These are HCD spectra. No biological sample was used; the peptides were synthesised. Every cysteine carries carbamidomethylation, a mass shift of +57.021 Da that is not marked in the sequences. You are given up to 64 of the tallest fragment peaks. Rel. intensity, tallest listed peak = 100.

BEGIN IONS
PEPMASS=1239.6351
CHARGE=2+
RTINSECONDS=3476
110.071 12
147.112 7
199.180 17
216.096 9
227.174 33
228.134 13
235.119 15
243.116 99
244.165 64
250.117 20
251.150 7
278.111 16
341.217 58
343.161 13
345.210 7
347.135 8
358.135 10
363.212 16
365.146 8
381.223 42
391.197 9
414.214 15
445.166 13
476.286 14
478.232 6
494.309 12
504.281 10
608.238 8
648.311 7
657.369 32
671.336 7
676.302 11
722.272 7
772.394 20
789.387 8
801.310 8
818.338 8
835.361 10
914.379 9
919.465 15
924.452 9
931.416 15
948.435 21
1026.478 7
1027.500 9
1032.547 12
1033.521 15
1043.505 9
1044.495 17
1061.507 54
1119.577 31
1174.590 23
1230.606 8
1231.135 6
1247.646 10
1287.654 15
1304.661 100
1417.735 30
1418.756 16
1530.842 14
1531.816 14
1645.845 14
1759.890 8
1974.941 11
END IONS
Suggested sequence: ILNYSQNDLIGQSLFDYLHPK
Confidence in the match: 99%
Modifications: none
Monoisotopic mass: 2477.2591 Da
Matched intensity: 77%
Measured neutral mass: 2477.256 Da
Annotated peaks: H immonium at 110.071 | y(1) at 147.112 | a(2) at 199.180 | internal SQ at 216.096 | b(2) at 227.174 | internal LN at 228.134 | internal HP at 235.119 | y(2) at 244.165 | internal NY-CO at 250.117 | internal LH at 251.150 | internal NY at 278.111 | b(3) at 341.217 | internal NDL at 343.161 | internal NYS-H2O at 347.135 | internal QND at 358.135 | y(3)-H2O at 363.212 | internal NYS at 365.146 | y(3) at 381.223 | internal LNY at 391.197 | internal YLH at 414.214 | internal SQND at 445.166 | a(4) at 476.286 | y(4) at 494.309 | b(4) at 504.281 | y(5) at 657.369 | y(6) at 772.394 | y(7) at 919.465 | b(8)-NH3 at 931.416 | b(8) at 948.435 | y(8) at 1032.547 | a(9) at 1033.521 | b(9)-H2O at 1043.505 | b(9)-NH3 at 1044.495 | b(9) at 1061.507 | y(9) at 1119.577 | b(10) at 1174.590 | y(10)-NH3 at 1230.606 | prec-NH3^2 at 1231.135 | y(10) at 1247.646 | y(11) at 1304.661 | y(12) at 1417.735 | y(13) at 1530.842 | y(14) at 1645.845 | y(15) at 1759.890